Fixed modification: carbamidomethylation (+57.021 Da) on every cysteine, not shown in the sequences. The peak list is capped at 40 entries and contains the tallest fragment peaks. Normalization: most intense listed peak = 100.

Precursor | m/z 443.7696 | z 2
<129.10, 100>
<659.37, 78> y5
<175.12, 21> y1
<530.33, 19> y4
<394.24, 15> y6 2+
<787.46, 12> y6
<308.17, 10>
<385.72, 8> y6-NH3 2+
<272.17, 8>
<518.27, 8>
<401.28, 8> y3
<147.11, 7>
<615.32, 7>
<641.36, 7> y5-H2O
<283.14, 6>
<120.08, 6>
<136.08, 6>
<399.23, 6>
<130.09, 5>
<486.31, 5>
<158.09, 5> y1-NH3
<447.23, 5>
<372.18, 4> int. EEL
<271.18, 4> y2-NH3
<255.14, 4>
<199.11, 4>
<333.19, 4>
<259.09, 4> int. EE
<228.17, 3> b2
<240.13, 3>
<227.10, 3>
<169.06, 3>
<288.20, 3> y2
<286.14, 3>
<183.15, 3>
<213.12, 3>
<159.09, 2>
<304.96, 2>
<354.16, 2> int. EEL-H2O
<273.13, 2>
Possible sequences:
  VKEELLR	secure, 99%
Mods: none
Precursor error: -4.2 ppm
Share of listed intensity explained: 48%
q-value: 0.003
From protein: Peptide-N(4)-(N-acetyl-beta-glucosaminyl)asparagine amidase (Ngly1, Q9JI78)
Residues: 402-408
Organism: Mus musculus
Order taken from the database: none

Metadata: Material from Mus musculus was analysed. Sample conditions: material: male germ cells; time: round spermatids; fraction: fraction 1. Digest: trypsin. Spectra from Q Exactive HF, fragmentation method HCD.